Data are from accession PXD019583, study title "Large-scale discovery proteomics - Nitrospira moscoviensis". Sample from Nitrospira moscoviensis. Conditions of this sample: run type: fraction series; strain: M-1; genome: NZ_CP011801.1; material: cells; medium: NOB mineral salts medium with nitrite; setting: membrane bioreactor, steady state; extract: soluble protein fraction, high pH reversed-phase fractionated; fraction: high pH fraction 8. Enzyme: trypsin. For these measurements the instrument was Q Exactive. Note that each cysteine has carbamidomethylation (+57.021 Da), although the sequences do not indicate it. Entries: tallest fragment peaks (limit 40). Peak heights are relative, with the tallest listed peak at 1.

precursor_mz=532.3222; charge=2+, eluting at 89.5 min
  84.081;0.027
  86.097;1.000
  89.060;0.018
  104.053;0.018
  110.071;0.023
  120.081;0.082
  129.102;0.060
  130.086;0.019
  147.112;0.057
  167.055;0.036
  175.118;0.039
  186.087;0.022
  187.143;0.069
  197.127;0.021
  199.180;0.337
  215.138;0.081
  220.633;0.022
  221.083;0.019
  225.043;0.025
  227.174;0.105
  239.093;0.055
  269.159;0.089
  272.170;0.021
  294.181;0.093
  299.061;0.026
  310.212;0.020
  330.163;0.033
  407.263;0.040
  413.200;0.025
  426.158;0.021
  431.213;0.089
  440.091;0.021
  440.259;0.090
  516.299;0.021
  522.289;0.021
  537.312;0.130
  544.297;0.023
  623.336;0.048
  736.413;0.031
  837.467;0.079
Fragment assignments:
- y1, 147.112
- y2, 294.181
- y3, 407.263
- y4, 522.289
- y5, 623.336
- y6, 736.413
- y7, 837.467
- b2, 227.174
- y1-H2O, 129.102
- y1-NH3, 130.086
- b3-H2O, 310.212
- a2, 199.180
- int. LT-CO, 187.143
- int. LT-H2O, 197.127
- int. LT, 215.138
- int. LTD, 330.163
- int. TLTD, 431.213
- imm. K-NH3, 84.081
- imm. L/I, 86.097
- imm. F, 120.081
Rank 1: LLTLTDIFK [secure]
Cleavages seen: 7 of 8 | Protein match: Ribosome-binding ATPase YchF (ychF, A0A0K2G823) | Position in protein: 51-59 | Neutral mass: 1062.630 Da | Residues whose order the peaks leave open: none